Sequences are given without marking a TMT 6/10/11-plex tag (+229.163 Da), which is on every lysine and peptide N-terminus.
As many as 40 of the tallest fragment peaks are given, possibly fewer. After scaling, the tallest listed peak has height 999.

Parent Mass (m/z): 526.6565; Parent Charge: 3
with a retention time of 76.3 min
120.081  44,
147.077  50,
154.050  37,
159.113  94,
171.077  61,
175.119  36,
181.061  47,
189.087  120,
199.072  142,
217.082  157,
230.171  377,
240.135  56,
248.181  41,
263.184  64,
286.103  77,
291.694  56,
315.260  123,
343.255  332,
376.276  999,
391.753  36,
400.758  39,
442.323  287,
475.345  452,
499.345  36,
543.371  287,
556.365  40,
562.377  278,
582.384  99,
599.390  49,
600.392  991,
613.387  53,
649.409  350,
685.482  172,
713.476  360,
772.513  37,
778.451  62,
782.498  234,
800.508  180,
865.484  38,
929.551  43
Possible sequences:
- IVTGLSESSVK (confidence 99%)
Mods: only the fixed ones; Elemental formula: C64[13C]8H126N14[15N]2O22; Calculated mass: 1576.9442 Da; Error: +2.2 ppm; Share of listed intensity explained: 87%; Cleavages seen: 10 of 10; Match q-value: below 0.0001; Species: Homo sapiens; Measured neutral mass: 1576.948 Da; Stretches of unproven order: none
Interpreted peaks: 189.087 internal-SE-CO, 199.072 internal-SE-H2O, 217.082 internal-SE, 230.171 whole tag, 315.260 a1, 343.255 b1, 376.276 y1, 442.323 b2, 475.345 y2, 543.371 b3, 562.377 y3, 582.384 b4-H2O, 600.392 b4, 649.409 y4, 685.482 a5, 713.476 b5, 772.513 a6, 778.451 y5, 782.498 b6-H2O, 800.508 b6, 865.484 y6, 929.551 b7

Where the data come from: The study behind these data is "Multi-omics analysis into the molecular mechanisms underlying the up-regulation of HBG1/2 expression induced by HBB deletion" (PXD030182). Sample organism: Homo sapiens. Experimental condition: strain: HUDEP2; material: cells; mixed conditions: wild type and HBB knockout. The digest was prepared with trypsin. The instrument was LTQ Orbitrap, and the fragmentation method was HCD.